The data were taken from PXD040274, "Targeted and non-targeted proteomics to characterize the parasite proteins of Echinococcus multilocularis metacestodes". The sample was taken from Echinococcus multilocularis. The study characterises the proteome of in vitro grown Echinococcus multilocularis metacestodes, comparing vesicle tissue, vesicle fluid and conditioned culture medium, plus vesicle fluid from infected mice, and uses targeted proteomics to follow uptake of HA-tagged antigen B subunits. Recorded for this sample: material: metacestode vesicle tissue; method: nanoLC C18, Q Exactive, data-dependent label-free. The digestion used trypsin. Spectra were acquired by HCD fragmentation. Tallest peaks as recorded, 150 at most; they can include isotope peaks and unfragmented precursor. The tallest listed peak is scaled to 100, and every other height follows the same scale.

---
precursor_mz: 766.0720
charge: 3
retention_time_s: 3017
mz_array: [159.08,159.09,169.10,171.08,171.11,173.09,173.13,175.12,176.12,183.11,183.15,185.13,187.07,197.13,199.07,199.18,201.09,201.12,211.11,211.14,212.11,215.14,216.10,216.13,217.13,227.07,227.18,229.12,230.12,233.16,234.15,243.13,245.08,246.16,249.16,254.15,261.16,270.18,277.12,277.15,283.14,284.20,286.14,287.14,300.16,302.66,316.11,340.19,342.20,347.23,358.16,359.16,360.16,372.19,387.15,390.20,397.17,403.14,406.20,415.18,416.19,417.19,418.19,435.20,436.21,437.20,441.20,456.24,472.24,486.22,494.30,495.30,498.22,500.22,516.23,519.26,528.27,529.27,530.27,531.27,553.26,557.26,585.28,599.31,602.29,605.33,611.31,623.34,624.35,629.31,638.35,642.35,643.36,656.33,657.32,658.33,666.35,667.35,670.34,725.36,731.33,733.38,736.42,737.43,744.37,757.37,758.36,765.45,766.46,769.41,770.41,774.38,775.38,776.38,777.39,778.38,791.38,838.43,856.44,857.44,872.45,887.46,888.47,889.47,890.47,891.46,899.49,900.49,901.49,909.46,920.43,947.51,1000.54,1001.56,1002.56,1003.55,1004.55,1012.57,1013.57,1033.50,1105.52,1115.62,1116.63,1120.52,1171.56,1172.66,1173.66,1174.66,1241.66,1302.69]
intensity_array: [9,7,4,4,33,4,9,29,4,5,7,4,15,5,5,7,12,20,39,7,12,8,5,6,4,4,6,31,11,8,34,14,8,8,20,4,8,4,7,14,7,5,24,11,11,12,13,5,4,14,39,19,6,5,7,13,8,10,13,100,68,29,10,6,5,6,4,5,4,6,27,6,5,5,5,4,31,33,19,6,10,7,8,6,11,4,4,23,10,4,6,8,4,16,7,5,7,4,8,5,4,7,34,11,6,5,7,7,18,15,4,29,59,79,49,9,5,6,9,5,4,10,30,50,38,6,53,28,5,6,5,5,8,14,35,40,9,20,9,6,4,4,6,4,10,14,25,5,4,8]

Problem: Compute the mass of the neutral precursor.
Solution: 2295.194 Da, obtained as 3 × (m/z − 1.00728).

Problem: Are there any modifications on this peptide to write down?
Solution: No reportable modification.

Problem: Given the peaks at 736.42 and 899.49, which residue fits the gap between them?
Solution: Spacing 163.07 -> tyrosine (Y), residue mass 163.06.

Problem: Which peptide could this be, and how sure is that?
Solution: {"AVVGEEALSAEDLLYLEFLSK": "99%"}

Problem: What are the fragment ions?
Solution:
  171.11 b2
  216.13 y2-H2O
  234.15 y2
  270.18 b3
  286.14 internal VGE
  287.14 internal VGE M+1
  316.11 internal GEE
  342.20 internal DLL
  347.23 y3
  358.16 internal EDL
  359.16 internal EDL M+1
  360.16 internal EDL M+2
  372.19 internal LEF-H2O
  387.15 internal GEEA
  390.20 internal LEF
  403.14 internal SAED
  406.20 internal YLE
  415.18 internal VGEE
  494.30 y4
  495.30 y4 M+1
  553.26 internal YLEF
  585.28 b6
  605.33 y5-H2O
  623.34 y5
  624.35 y5 M+1
  656.33 b7
  657.32 b7 M+1
  658.33 b7 M+2
  736.42 y6
  737.43 y6 M+1
  769.41 b8
  770.41 b8 M+1
  838.43 b9-H2O
  856.44 b9
  857.44 b9 M+1
  899.49 y7
  900.49 y7 M+1
  901.49 y7 M+2
  1012.57 y8
  1013.57 y8 M+1

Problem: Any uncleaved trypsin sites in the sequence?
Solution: There are none.

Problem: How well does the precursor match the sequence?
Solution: Using the theoretical m/z of 766.0701, one obtains an error of +2.4 ppm.

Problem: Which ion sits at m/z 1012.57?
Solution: m/z 1012.57 is labelled y8, which refers to the last 8 residues (LYLEFLSK), charge 1+.

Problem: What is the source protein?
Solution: Vacuolar proton pump subunit B (EmuJ_001077900, A0A068YLI8), residues 427 to 447.